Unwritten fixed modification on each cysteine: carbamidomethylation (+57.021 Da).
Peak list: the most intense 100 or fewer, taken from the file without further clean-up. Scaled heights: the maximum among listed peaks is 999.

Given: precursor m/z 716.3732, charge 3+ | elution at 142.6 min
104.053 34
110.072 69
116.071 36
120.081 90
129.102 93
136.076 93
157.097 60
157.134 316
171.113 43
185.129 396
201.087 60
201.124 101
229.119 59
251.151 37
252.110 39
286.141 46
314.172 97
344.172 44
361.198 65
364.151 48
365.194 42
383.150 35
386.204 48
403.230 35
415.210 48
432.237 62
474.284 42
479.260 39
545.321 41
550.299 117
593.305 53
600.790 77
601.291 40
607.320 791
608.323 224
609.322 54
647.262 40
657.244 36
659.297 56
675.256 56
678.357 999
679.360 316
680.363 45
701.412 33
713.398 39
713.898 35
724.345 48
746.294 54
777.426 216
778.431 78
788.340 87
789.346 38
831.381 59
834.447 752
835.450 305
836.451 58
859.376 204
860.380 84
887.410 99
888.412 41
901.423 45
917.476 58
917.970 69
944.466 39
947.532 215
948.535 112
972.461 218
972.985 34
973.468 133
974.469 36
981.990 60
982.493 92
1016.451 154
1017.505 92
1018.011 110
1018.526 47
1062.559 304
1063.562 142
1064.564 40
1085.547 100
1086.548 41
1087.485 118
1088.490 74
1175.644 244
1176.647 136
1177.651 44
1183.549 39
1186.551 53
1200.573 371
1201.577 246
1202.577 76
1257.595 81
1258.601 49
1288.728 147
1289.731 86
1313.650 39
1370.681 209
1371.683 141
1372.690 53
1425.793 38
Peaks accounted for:
104.053 imm(M)
110.072 imm(H)
120.081 imm(F)
129.102 internal GV-CO
136.076 imm(Y)
157.097 internal GV
157.134 a_2
171.113 internal IG
185.129 b_2
201.087 internal AE
229.119 y_2-H2O
251.151 internal HL
252.110 internal NH
286.141 internal DIG
314.172 b_3
361.198 internal GFR
364.151 internal AEY
365.194 internal NHL
383.150 internal MNH
386.204 y_3-NH3
403.230 y_3
432.237 internal AGFR
474.284 internal GFRI
479.260 internal HLID
550.299 y_4
600.790 b_10^2+
601.291 b_10^2+ M+1
607.320 y_5
608.323 y_5 M+1
609.322 y_5 M+2
678.357 y_6
679.360 y_6 M+1
680.363 y_6 M+2
713.398 y_13^2+
713.898 y_13^2+ M+1
777.426 y_7
778.431 y_7 M+1
831.381 a_7
834.447 y_8
835.450 y_8 M+1
836.451 y_8 M+2
859.376 b_7
860.380 b_7 M+1
917.476 y_16^2+
917.970 y_16^2+ M+1
944.466 a_8
947.532 y_9
948.535 y_9 M+1
972.461 b_8
972.985 y_17-H2O^2+
973.468 b_8 M+1
974.469 b_8 M+2
981.990 y_17^2+
982.493 y_17^2+ M+1
1017.505 y_18^2+
1018.011 y_18^2+ M+1
1062.559 y_10
1063.562 y_10 M+1
1064.564 y_10 M+2
1085.547 b_9
1086.548 b_9 M+1
1175.644 y_11
1176.647 y_11 M+1
1177.651 y_11 M+2
1183.549 b_10-NH3
1200.573 b_10
1201.577 b_10 M+1
1202.577 b_10 M+2
1288.728 y_12
1289.731 y_12 M+1
1313.650 b_11
1370.681 b_12
1371.683 b_12 M+1
1372.690 b_12 M+2
1425.793 y_13
Best candidate: IAEYMNHLIDIGVAGFRID (0.50); IAEYMNHLIDIGVAGFRLD (0.50)

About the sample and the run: Species: Homo sapiens. Experimental condition: material: stimulated saliva; extract: LysC and trypsin digest; method: nano-LC C18 reversed phase, Q Exactive HF, top12 DDA HCD. The peptide ions were fragmented by HCD.